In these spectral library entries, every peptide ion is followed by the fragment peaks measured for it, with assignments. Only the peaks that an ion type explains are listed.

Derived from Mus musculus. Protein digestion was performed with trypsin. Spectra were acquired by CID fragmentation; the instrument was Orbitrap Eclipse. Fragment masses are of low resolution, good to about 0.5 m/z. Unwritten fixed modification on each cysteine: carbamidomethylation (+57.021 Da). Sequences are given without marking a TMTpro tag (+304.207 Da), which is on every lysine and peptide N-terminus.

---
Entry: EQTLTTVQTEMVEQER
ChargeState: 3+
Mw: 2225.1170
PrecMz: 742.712
m_z: [432.2,561.2,653.8,660.2,663.2,718.3,726.3,783.9,791.3,833.9,898.2,920.3,1021.2,1027.0,1077.6,1149.4]
RelativeIntensity: [269,733,546,436,181,466,237,987,241,999,535,215,246,713,281,451]
annotation: ["y3+","y4+","b9++","y5+","b3+","b10++","y12++","b11++","y6+","b12++","b13++","y7+","y8+","b15++","b7+","y9+"]
Match confidence: 99%